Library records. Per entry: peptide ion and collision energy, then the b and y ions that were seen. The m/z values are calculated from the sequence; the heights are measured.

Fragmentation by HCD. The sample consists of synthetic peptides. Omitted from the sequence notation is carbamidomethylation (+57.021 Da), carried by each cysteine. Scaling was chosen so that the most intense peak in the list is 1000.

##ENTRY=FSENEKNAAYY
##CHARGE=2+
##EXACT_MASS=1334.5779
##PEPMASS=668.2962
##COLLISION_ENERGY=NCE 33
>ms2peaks
182.0812=1000 [y1]; 235.1077=370 [b2]; 345.1445=950 [y2]; 364.1503=50 [b3]; 416.1816=30 [y3]; 425.1905=50 [b7 2+];
460.7090=130 [b8 2+]; 478.1932=90 [b4]; 487.2187=20 [y4]; 607.2358=200 [b5]; 729.3566=90 [y6]; 735.3308=80 [b6];
849.3737=110 [b7]; 858.3992=40 [y7]; 920.4108=210 [b8]; 972.4421=40 [y8]; 991.4479=370 [b9]; 1101.4847=30 [y9];
1154.5112=40 [b10]; 1188.5167=40 [y10]
END

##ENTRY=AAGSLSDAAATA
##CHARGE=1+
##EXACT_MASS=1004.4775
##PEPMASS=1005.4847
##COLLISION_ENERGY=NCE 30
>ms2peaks
287.1350=545 [b4]; 400.2191=325 [b5]; 602.2780=896 [b7]; 673.3151=922 [b8]; 744.3522=1000 [b9]; 815.3893=428 [b10]
END

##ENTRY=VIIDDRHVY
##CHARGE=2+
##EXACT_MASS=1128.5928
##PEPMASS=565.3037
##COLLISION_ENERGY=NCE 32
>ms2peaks
182.0812=50 [y1]; 213.1598=300 [b2]; 281.1496=50 [y2]; 345.1719=20 [y5 2+]; 402.6854=10 [y6 2+]; 418.2085=30 [y3];
425.2325=140 [b7 2+]; 459.2274=150 [y7 2+]; 474.7667=40 [b8 2+]; 515.7695=130 [y8 2+]; 574.3096=100 [y4]; 689.3365=310 [y5];
712.3988=70 [b6]; 804.3635=410 [y6]; 849.4577=230 [b7]; 917.4476=1000 [y7]; 1030.5316=110 [y8]
END

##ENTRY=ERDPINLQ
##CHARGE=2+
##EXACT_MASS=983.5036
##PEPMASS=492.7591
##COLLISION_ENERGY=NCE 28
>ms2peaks
147.0764=620 [y1]; 260.1605=310 [y2]; 363.1825=130 [b6 2+]; 401.1779=100 [b3]; 611.3148=360 [b5]; 725.3577=1000 [b6];
838.4418=530 [b7]; 855.4683=60 [y7]
END

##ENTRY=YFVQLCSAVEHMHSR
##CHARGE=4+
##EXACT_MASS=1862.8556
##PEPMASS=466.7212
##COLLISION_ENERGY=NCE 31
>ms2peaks
175.1190=130 [y1]; 200.1086=20 [y3 2+]; 223.1079=30 [y5 3+]; 262.1510=200 [y2]; 265.6288=20 [y4 2+]; 299.1450=20 [y7 3+];
311.1390=820 [b2]; 322.8240=20 [y8 3+]; 334.1583=440 [y5 2+]; 398.6796=280 [y6 2+]; 399.2099=370 [y3]; 405.1782=30 [y10 3+];
410.2074=320 [b3]; 448.2138=460 [y7 2+]; 483.7323=430 [y8 2+]; 527.2484=1000 [y9 2+]; 530.2504=490 [y4]; 538.2660=360 [b4];
607.2637=350 [y10 2+]; 651.3501=100 [b5]; 663.8057=80 [y11 2+]; 667.3093=510 [y5]; 796.3519=410 [y6]; 895.4203=150 [y7];
966.4574=60 [y8]; 1053.4894=50 [y9]
END

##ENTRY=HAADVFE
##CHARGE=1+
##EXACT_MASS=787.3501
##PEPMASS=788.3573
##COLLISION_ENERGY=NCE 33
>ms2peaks
148.0604=10 [y1]; 209.1033=1000 [b2]; 280.1404=230 [b3]; 295.1288=110 [y2]; 395.1674=790 [b4]; 494.2358=480 [b5];
641.3042=140 [b6]
END

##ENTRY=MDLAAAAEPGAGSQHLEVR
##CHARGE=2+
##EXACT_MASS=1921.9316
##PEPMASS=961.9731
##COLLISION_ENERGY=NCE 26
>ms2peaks
175.1190=29 [y1]; 247.0747=29 [b2]; 274.1874=44 [y2]; 360.1588=74 [b3]; 403.2299=29 [y3]; 431.1959=74 [b4];
502.2330=88 [b5]; 516.3140=29 [y4]; 527.2755=15 [y10 2+]; 573.2701=132 [b6]; 575.8018=88 [y11 2+]; 644.3073=132 [b7];
653.3729=29 [y5]; 675.8417=15 [y13 2+]; 711.3602=59 [y14 2+]; 746.8788=74 [y15 2+]; 773.3498=177 [b8]; 782.3973=44 [y16 2+];
838.9394=59 [y17 2+]; 925.4850=74 [y8]; 996.5221=29 [y9]; 1053.5436=29 [y10]; 1150.5963=1000 [y11]; 1279.6389=177 [y12];
1350.6760=162 [y13]; 1421.7131=103 [y14]; 1492.7502=44 [y15]
END

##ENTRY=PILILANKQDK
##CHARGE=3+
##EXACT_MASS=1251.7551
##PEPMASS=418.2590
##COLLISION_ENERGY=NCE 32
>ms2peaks
147.1128=290 [y1]; 211.1441=780 [b2]; 259.6503=30 [y4 2+]; 262.1397=140 [y2]; 316.6718=90 [y5 2+]; 324.2282=1000 [b3];
352.1903=110 [y6 2+]; 390.1983=280 [y3]; 408.7323=410 [y7 2+]; 437.3122=470 [b4]; 465.2744=240 [y8 2+]; 518.2933=250 [y4];
521.8164=220 [y9 2+]; 550.3963=80 [b5]; 578.3585=60 [y10 2+]; 621.4334=10 [b6]; 632.3362=350 [y5]; 703.3734=620 [y6];
816.4574=680 [y7]; 929.5414=200 [y8]; 1042.6255=30 [y9]
END

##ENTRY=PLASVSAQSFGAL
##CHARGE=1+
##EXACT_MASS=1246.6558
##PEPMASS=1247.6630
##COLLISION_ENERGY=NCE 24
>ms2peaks
282.1812=80 [b3]; 369.2133=70 [b4]; 407.2289=30 [y4]; 468.2816=130 [b5]; 494.2609=30 [y5]; 555.3137=170 [b6];
622.3195=150 [y6]; 626.3508=180 [b7]; 693.3566=90 [y7]; 754.4094=620 [b8]; 780.3887=240 [y8]; 841.4414=450 [b9];
879.4570=70 [y9]; 966.4891=100 [y10]; 988.5098=450 [b10]; 1037.5262=80 [y11]; 1045.5312=270 [b11]; 1116.5684=1000 [b12]
END

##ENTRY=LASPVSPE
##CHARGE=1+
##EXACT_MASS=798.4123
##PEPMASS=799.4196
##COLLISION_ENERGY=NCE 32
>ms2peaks
148.0604=40 [y1]; 185.1284=90 [b2]; 245.1132=1000 [y2]; 272.1605=180 [b3]; 332.1452=880 [y3]; 369.2133=80 [b4];
468.2816=230 [b5]; 528.2664=510 [y5]; 555.3137=220 [b6]; 615.2985=140 [y6]; 686.3356=20 [y7]
END